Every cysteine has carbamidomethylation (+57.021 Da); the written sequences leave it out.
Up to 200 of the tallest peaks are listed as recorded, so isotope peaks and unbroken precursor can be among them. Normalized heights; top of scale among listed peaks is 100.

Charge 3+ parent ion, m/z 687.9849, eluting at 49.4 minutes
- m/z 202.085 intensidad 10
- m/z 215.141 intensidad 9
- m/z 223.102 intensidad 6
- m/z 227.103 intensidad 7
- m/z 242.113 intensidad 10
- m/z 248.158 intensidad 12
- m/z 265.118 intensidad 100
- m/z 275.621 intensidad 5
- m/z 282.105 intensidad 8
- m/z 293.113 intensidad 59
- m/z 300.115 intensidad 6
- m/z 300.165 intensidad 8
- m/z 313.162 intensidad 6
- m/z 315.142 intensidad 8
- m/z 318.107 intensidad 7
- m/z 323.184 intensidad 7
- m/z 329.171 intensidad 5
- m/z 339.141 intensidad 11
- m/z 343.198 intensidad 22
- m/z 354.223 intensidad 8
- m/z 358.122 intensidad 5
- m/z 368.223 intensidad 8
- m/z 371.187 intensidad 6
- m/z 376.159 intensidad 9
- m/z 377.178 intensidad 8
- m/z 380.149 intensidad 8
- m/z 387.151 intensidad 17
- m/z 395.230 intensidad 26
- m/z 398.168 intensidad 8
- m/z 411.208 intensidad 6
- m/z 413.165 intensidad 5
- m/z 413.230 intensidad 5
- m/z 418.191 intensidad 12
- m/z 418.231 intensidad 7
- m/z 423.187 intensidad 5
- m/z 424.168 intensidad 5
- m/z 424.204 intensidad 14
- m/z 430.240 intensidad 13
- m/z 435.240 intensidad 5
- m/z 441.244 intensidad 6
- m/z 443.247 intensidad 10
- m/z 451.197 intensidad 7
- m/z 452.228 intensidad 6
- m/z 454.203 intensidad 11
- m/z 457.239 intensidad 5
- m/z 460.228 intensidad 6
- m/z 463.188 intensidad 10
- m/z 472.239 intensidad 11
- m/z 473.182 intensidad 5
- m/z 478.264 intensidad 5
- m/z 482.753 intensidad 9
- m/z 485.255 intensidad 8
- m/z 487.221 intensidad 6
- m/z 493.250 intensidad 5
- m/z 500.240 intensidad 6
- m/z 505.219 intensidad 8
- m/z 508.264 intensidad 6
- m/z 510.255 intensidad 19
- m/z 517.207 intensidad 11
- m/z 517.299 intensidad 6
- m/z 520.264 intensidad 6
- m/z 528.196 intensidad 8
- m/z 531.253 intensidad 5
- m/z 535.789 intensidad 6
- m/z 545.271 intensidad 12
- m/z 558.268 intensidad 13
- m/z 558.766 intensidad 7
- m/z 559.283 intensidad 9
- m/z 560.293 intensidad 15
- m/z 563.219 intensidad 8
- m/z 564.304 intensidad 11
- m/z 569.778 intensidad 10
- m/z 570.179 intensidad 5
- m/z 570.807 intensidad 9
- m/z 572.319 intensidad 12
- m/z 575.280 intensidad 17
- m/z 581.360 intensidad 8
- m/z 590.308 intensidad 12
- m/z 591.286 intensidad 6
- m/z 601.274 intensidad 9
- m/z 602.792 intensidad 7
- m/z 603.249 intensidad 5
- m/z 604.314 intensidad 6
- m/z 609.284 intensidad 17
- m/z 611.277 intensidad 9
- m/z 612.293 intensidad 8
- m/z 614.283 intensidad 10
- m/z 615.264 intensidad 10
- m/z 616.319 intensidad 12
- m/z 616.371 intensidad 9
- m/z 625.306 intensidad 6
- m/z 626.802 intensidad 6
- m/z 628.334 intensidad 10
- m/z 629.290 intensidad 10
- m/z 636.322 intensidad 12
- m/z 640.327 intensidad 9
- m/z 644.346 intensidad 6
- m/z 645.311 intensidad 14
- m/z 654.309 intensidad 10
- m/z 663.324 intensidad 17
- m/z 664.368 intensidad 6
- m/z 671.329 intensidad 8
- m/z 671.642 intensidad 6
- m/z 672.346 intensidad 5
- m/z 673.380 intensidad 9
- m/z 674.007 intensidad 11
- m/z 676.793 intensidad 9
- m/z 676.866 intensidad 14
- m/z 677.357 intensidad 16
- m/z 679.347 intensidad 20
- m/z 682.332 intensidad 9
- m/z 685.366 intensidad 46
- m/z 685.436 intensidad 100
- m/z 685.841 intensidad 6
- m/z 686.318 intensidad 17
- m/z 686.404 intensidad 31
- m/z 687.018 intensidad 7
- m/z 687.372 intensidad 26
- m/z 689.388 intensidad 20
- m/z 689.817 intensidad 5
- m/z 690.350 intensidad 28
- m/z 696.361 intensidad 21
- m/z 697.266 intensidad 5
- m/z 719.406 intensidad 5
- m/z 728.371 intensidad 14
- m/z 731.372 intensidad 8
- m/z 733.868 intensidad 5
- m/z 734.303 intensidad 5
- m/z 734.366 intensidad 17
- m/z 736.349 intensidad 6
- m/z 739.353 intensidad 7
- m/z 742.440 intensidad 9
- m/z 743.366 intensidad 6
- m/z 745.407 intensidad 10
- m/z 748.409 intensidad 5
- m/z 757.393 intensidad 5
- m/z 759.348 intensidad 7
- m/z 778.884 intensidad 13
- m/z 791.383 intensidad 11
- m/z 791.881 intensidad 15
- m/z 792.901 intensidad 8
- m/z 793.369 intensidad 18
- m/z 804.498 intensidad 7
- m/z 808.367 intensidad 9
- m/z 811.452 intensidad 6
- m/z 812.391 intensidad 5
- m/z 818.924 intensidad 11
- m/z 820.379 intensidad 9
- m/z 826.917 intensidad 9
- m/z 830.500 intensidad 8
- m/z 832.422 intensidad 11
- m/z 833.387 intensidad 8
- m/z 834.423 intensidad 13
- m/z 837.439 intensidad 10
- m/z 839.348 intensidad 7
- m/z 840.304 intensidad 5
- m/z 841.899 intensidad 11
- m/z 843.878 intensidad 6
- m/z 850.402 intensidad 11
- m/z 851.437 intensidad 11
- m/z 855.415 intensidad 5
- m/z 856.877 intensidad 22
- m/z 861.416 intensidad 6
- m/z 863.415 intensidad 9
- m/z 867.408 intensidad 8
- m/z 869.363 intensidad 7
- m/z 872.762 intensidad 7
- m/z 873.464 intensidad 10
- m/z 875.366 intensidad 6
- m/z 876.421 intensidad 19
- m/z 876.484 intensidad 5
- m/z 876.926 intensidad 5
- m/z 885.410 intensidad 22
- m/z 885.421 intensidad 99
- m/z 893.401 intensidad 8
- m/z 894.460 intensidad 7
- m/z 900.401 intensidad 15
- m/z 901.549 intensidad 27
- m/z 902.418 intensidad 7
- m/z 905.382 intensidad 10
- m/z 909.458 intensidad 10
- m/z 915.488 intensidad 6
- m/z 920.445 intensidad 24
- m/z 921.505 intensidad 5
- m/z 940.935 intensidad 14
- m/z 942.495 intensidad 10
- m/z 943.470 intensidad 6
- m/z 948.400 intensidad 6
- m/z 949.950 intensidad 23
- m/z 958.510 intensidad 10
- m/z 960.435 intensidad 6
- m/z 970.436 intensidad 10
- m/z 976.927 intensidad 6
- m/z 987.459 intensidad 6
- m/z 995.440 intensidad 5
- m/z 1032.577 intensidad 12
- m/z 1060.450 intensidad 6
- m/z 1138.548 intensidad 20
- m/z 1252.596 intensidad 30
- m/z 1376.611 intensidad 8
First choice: YESTDTLNAFSHSVDFTK (confidence 99%)
Formula: C91H132N22O33
Error: +0.1 ppm
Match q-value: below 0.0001
Precursor neutral mass: 2060.933 Da
Fragment annotation: y2 (248.158), y3 (395.230), y4 (510.255), y6 (696.361), y8 (920.445), y10 (1138.548), y10^2 (569.778), y11 (1252.596), y11^2 (626.802), y13^2 (733.868), y14^2 (791.383), y15^2 (841.899), y16^2 (885.421), y17^2 (949.950), b2 (293.113), b3 (380.149), b6 (697.266), b9 (995.440), y15-NH3^2 (833.387), y16-H2O^2 (876.421), y17-H2O^2 (940.935), b4-H2O (463.188), a2 (265.118), y14^2 iso1 (791.881), y16-H2O^2 iso1 (876.926)
Apparently also in the isolation window: LTQMATILNLEK, charge 2, m/z 687.88; its peaks: b2 (215.141), b3 (343.198), b5 (545.271), y7 (830.500), y9 (1032.577)

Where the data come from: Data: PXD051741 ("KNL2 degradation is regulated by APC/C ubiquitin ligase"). Source organism: Arabidopsis thaliana. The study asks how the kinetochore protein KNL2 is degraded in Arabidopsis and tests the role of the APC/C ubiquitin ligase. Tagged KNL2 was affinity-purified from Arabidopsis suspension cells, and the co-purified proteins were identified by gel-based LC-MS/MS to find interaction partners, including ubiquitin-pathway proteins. The sample: extract: IgG bead affinity purification, in-gel tryptic digest. Cleavage enzyme: trypsin. Instrument | maXis.